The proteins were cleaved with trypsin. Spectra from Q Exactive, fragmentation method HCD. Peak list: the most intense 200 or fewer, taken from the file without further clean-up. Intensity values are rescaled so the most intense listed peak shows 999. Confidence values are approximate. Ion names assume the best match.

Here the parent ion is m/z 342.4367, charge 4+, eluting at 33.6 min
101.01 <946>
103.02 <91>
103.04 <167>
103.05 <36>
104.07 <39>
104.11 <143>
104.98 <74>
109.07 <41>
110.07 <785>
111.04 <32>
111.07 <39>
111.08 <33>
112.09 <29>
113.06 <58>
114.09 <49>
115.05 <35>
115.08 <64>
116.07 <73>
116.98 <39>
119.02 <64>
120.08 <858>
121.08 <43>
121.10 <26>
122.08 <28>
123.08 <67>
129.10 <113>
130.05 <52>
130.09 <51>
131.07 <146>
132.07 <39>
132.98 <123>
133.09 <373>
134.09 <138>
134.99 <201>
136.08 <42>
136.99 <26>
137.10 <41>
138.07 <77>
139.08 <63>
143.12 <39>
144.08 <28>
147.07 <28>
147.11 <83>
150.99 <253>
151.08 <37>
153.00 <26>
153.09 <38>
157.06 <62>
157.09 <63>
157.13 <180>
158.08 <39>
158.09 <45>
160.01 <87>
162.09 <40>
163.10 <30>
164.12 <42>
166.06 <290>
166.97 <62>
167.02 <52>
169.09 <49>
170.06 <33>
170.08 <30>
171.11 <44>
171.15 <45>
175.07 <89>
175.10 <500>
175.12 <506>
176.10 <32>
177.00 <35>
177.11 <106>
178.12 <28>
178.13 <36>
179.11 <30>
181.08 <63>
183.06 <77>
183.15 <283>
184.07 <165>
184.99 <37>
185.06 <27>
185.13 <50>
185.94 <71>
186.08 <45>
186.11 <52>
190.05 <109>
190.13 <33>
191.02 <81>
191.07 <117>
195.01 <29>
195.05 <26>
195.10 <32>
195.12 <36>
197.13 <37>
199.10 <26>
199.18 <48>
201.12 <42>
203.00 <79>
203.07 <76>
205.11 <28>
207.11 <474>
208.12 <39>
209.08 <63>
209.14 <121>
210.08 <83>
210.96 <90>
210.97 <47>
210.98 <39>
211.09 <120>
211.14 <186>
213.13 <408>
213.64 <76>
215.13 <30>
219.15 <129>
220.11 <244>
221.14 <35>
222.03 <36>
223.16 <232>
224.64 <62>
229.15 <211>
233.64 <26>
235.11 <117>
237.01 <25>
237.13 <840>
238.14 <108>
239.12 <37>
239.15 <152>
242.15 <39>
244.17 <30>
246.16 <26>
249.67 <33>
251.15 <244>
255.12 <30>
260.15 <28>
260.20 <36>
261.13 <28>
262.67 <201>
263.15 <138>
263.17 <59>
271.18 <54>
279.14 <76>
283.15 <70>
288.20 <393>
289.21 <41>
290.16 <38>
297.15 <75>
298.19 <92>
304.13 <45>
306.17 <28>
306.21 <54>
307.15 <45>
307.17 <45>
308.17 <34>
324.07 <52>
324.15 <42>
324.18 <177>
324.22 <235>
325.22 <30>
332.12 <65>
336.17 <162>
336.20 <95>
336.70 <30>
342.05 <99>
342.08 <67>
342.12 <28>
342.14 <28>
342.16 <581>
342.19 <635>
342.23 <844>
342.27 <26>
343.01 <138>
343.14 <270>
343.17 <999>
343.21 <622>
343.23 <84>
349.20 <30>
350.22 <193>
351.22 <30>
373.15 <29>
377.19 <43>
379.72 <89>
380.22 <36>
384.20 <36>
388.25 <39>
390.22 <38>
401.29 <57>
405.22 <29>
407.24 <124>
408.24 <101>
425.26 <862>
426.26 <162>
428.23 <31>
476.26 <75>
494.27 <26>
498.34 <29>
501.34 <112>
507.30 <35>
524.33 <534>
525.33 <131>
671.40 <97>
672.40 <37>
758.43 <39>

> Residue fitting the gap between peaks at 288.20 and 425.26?
Delta = 137.06; match: histidine (H) (residue mass 137.06).

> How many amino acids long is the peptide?
It contains 12 residues.

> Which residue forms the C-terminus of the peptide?
Arginine, i.e. R.

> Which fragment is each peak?
Imm-H at 110.07, Imm-H isotope at 111.07, Imm-R-NH3 at 112.09, Imm-F at 120.08, Imm-F isotope at 121.08, y1-NH3 at 158.09, y1 at 175.12, a2 at 209.14, y3++ at 213.13, y3++ isotope at 213.64, b2 at 237.13, b2 isotope at 238.14, y4++ at 262.67, y4++ isotope at 263.17, y2-NH3 at 271.18, y2 at 288.20, y2 isotope at 289.21, int HIG at 308.17, y5++ at 336.20, y5++ isotope at 336.70, b3 at 350.22, b3 isotope at 351.22, y6++ at 379.72, y6++ isotope at 380.22, int FVH at 384.20, b4 at 407.24, y3-NH3 at 408.24, y3 at 425.26, y3 isotope at 426.26, y7-H2O++ at 428.23, b5-H2O at 476.26, b5 at 494.27, y4-NH3 at 507.30, y4 at 524.33, y4 isotope at 525.33, y5 at 671.40, y5 isotope at 672.40, y6 at 758.43

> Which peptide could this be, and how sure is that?
VHIGSDSFVHIR
Confidence in the match: 0.99
Alternative assignments: none found